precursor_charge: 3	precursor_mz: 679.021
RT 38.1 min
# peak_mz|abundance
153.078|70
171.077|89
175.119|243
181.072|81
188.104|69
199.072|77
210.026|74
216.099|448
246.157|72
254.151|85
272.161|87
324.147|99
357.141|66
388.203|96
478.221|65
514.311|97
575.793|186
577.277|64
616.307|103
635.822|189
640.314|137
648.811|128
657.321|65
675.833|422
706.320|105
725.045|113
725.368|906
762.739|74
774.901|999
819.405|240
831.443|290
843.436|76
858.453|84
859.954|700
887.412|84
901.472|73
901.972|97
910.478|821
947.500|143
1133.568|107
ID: TNTGLVVAEFVEGSHRYR (0.99)
Modified residues: none; Chemical formula: C89H139N27O28; Cleavages seen: 10 of 17; Source protein: Uncharacterized protein (NITINOP_0616, A0A0S4KMK7); Observed mass: 2034.041 Da; Order taken from the database: T1-N2, F10-E12, G13-Y17
Peak assignments: 774.901 is y13++ | 725.368 is y12++ | 910.478 is y16++ | 859.954 is y15++ | 216.099 is b2 | 675.833 is y11++ | 831.443 is y14++ | 175.119 is y1 | 575.793 is y9++ | 640.314 is y10++ | 901.972 is y16-NH3++ | 388.203 is y6++ | 272.161 is internal-TGL | 254.151 is internal-TGL-H2O | 887.412 is y7-NH3 | 199.072 is b2-NH3 | 901.472 is y16-H2O++ | 188.104 is a2 | 357.141 is b4-NH3

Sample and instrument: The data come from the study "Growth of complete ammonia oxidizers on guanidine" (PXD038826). Sample organism: Candidatus Nitrospira inopinata. Proteolysis was carried out with trypsin. Which instrument and fragmentation? Q Exactive HF and HCD.